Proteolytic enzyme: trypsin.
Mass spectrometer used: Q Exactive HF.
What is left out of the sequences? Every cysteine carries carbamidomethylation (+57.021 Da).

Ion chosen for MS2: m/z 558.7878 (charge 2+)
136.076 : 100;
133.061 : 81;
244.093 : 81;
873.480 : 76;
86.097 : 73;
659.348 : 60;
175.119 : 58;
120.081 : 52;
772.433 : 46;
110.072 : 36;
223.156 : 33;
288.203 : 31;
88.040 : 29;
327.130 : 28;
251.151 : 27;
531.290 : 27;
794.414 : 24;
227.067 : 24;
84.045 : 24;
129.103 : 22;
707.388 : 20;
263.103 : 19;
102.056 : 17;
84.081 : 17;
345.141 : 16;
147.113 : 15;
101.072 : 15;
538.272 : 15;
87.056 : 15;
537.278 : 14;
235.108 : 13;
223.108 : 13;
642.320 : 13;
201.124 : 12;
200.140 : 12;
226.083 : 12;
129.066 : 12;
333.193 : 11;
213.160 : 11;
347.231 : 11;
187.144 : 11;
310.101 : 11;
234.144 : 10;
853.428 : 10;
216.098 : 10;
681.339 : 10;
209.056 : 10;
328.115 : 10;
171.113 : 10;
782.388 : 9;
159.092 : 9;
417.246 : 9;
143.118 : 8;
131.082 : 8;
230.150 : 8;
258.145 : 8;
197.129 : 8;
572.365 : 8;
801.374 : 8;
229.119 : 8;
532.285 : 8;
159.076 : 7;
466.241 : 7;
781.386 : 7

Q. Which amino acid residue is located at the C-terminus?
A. Arginine, symbol R.

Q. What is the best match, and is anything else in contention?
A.
* DQTLQNELR - high, 99%

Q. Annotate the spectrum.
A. 244.093: b2; 873.480: y7; 86.097: immonium L/I; 659.348: y5; 175.119: y1; 772.433: y6; 288.203: y2; 88.040: a1; 327.130: b3-H2O; 531.290: y4; 227.067: b2-NH3; 84.045: immonium E-H2O; 102.056: immonium E; 345.141: b3; 101.072: immonium Q; 87.056: immonium N; 642.320: y5-NH3; 226.083: b2-H2O; 216.098: a2; 328.115: b3-NH3; 417.246: y3

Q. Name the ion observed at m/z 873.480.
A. Identity of m/z 873.480: y7 - the last 7 residues (TLQNELR), charge 1+.

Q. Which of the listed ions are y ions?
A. y1, y2, y3, y4, y5, y6 and y7.